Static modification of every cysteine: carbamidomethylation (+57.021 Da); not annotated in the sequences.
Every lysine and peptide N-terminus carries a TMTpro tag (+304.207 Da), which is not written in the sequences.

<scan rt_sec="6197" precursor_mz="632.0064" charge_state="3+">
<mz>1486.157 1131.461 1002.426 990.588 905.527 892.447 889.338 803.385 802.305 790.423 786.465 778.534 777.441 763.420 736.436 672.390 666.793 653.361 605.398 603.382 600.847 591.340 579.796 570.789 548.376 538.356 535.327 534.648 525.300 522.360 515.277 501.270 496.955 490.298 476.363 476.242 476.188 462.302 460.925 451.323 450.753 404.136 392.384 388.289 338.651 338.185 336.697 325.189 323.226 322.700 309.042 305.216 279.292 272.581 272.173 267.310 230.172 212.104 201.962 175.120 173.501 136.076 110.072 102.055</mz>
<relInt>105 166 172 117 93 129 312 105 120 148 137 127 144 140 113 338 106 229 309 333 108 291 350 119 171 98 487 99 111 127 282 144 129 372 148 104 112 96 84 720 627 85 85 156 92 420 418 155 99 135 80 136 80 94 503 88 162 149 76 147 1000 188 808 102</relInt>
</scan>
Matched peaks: imm(H) = 110.072, y1 = 451.323, b5^2+ = 450.753, b2 = 535.327, b3^2+ = 336.697, b7^2+ = 579.796, b3 = 672.390, y3 = 605.398, b6^2+ = 515.277, y2 = 548.376, whole tag = 305.216, b7-H2O^2+ = 570.789, y4 = 736.436, imm(E) = 102.055
Peptide: MVHIDEEMGPK
Confidence: 0.99
Lower-ranked matches: none in contention
Formula: C70[13C]14H138N16[15N]4O24S2
Theoretical neutral mass: 1892.9985 Da
Mass error: -0.6 ppm
Intensity explained: 37%
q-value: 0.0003
Protein: Activity-dependent neuroprotector homeobox protein (Adnp, Q9Z103)
Location: 532-542
Taxon: Mus musculus
Observed mass: 1892.997 Da
Order not fixed by the main ion series: M1-V2, I4-D5

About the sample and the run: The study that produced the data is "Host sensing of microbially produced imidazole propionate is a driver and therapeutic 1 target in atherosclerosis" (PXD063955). Origin (species): Mus musculus. The protease here was trypsin. Data were collected with HCD fragmentation on Orbitrap Fusion.